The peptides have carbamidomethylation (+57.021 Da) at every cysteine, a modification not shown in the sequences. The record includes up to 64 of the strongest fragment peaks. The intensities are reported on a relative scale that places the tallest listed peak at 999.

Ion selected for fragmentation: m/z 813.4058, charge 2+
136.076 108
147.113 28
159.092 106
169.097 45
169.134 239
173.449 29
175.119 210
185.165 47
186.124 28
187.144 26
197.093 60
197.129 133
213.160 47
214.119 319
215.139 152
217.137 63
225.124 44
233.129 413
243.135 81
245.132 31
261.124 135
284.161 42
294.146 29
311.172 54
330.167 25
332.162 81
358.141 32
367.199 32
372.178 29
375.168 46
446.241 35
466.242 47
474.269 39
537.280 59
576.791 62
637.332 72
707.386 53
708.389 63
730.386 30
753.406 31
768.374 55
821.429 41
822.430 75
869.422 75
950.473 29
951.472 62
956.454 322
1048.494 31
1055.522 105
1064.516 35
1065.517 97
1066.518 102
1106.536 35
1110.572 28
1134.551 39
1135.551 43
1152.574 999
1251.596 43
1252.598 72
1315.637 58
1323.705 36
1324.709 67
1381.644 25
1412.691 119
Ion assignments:
  175.119 y(1)
  474.269 y(4)
  637.332 y(5)
  768.374 y(6)
  869.422 y(7)
  956.454 y(8)
  1055.522 y(9)
  1152.574 y(10)
  576.791 y(10) 2+
  1315.637 y(11)
  1412.691 y(12)
  214.119 b(2)
  311.172 b(3)
  1135.551 y(10)-NH3
  197.093 b(2)-NH3
  294.146 b(3)-NH3
  186.124 a(2)
  169.134 internal PV-CO
  197.129 internal PV
  233.129 internal PY-CO
  261.124 internal PY
  284.161 internal PVS
  375.168 internal NPY
  136.076 immonium Y
Proposed peptide: VNPYPVSTMYAIDR
Estimated confidence: 0.99
Mods: none
Molecular formula: C73H112N18O22S
Theoretical neutral mass: 1624.7919 Da
Mass error: +3.1 ppm
Matched intensity: 65%
Bonds covered: 10 of 13
Protein match: dTMP kinase (tmk, D5RBS9)
Position in protein: 64-77
Observed mass: 1624.797 Da
Order taken from the database: V1-N2, A11-D13

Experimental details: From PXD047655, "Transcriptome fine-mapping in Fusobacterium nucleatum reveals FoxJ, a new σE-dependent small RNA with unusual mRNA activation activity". Sample source (organism): Fusobacterium nucleatum subsp. nucleatum ATCC 23726. The digestion used trypsin. Instrument: Orbitrap Fusion (fragmentation by HCD).